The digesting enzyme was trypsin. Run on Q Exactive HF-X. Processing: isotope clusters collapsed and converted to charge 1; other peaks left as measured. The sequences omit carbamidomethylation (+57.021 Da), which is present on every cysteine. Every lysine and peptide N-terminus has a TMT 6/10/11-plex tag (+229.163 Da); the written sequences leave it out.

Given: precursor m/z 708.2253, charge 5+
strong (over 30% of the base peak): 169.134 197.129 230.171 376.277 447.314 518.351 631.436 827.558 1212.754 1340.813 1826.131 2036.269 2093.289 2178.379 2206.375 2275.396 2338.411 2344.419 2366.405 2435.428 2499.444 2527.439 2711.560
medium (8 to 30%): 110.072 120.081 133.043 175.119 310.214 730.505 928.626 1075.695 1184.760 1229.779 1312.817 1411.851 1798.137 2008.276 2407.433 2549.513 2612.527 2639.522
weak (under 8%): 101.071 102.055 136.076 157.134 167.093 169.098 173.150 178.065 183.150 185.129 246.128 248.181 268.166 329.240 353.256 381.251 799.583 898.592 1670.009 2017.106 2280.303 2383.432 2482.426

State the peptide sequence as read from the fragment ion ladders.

Precursor m/z = 708.2253, charge = 5+, neutral mass = 3536.090 Da.

y ladder, starting at 19.018 for water plus a proton, read from the C-terminus:
y1 376.277: +357.259 = K(+229.16)
y2 447.314: +71.037 = A
y3 518.351: +71.037 = A
y4 631.436: +113.085 = L/I
y5 730.505: +99.069 = V
y6 827.558: +97.053 = P
y7 898.592: +71.034 = A
Spacing between the final y ion and MH+: 2638.51 = a gap, not read here

Reading from the N-terminal end, the b series starts at a proton (1.007):
b1 329.240: +328.233 = V with the terminal +229.16
b3 799.583: +470.343 = a gap that fits K(+229.16) + L/I (order open)
b4 928.626: +129.043 = E
b5 1075.695: +147.069 = F
b6 1212.754: +137.059 = H
b7 1340.813: +128.059 = Q
b8 1411.851: +71.038 = A
b10 1826.131: +414.280 = a gap that fits G + K(+229.16) (order open)
b12 2036.269: +210.138 = a gap that fits L/I + P (order open)
b13 2093.289: +57.020 = G
b14 2206.375: +113.086 = L/I
b15 2366.405: +160.030 = C(+57.02)
b17 2639.522: +273.117 = a gap that fits C(+57.02) + L/I, or S + W (order open)

These steps get as far as V(470.343 Da)EFHQA(414.280 Da)(210.138 Da)GLC(273.117 Da)APVLAAK, leaving the gaps open. Mass does not tell L from I, so L stands for either.

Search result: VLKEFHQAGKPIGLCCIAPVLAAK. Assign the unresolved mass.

Gap 470.343 -> LK(tmt) (470.342)
Gap 414.280 -> GK(tmt) (414.279)
Gap 210.138 -> PI (210.137)
Gap 273.117 -> C(cam)I (273.115)
Peptide mass: 3536.091 Da (calculated).

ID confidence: near certain
Peaks accounted for: 101.071 -> Q immonium, 102.055 -> E immonium, 110.072 -> H immonium, 120.081 -> F immonium, 133.043 -> C(cam) immonium, 157.134 -> int IA-CO, 169.098 -> int AP, 169.134 -> int PV-CO, 185.129 -> int IA, 197.129 -> int PV, 230.171 -> whole tag, 268.166 -> int PIG, 310.214 -> int PVL, 329.240 -> b1, 376.277 -> y1, 381.251 -> int PIGL, 447.314 -> y2, 518.351 -> y3, 631.436 -> y4, 730.505 -> y5, 799.583 -> b3, 827.558 -> y6, 898.592 -> y7, 928.626 -> b4, 1075.695 -> b5, 1184.760 -> a6, 1212.754 -> b6, 1312.817 -> a7, 1340.813 -> b7, 1411.851 -> b8, 1798.137 -> a10, 1826.131 -> b10, 2008.276 -> a12, 2036.269 -> b12, 2093.289 -> b13, 2178.379 -> a14, 2206.375 -> b14, 2338.411 -> a15, 2366.405 -> b15, 2639.522 -> b17